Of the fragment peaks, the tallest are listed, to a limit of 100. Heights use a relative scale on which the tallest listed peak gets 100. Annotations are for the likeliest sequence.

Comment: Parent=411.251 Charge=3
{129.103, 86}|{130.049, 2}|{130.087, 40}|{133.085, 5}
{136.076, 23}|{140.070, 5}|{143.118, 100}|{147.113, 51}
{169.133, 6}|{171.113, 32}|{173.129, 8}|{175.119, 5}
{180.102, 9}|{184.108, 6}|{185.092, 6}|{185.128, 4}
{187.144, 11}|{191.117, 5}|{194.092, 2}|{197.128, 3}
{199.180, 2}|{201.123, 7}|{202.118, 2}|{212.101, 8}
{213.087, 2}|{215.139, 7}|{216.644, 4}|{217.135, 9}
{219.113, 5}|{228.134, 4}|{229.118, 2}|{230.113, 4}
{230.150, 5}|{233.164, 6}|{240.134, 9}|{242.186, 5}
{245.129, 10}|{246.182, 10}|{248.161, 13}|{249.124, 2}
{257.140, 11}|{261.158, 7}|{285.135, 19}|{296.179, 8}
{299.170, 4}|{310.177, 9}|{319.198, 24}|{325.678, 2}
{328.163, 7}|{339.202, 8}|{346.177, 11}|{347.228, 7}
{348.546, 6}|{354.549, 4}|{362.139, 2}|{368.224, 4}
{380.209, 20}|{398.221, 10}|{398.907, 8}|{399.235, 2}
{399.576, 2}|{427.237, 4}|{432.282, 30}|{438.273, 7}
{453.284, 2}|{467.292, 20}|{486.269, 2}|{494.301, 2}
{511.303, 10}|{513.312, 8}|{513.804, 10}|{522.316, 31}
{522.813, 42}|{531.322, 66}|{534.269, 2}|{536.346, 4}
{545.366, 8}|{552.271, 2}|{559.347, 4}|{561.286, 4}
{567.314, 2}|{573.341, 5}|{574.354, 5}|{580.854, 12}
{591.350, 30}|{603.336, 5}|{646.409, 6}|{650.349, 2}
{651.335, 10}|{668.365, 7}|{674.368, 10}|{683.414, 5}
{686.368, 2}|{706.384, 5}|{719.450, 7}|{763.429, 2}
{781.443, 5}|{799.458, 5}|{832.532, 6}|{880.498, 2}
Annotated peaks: [(147.11, "y1"), (246.18, "y2"), (347.23, "y3"), (494.30, "y4"), (591.35, "y5"), (296.18, "y5++"), (719.45, "y6"), (832.53, "y7"), (467.29, "y8++"), (531.32, "y9++"), (354.55, "y9+++"), (580.85, "y10++"), (171.11, "b2"), (299.17, "b3"), (129.10, "y1-H2O"), (130.09, "y1-NH3"), (573.34, "y5-H2O"), (522.32, "y9-H2O++"), (522.81, "y9-NH3++"), (143.12, "a2"), (173.13, "internal TV-CO"), (187.14, "internal TL-CO"), (197.13, "internal TL-H2O"), (201.12, "internal TV"), (202.12, "internal QT-CO"), (212.10, "internal QT-H2O"), (215.14, "internal TL"), (217.14, "internal PF-CO"), (228.13, "internal VQ"), (230.11, "internal QT"), (242.19, "internal LK"), (245.13, "internal PF"), (249.12, "internal FT"), (346.18, "internal PFT")]
Leading candidate: AVQTLKPFTVK 0.99
Mods: none | Molecular formula: C58H98N14O15 | Monoisotopic mass: 1230.7336 Da | Intensity explained: 60% | Cleavages seen: 10 of 10 | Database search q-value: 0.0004 | From protein: Large ribosomal subunit protein eL13 (rpl13, Q54E20) | Neutral mass: 1230.731 Da | Stretches of unproven order: none

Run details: Sampled organism(s): Dictyostelium discoideum. Proteins were proteolysed with trypsin. Instrument: Q Exactive Plus, HCD.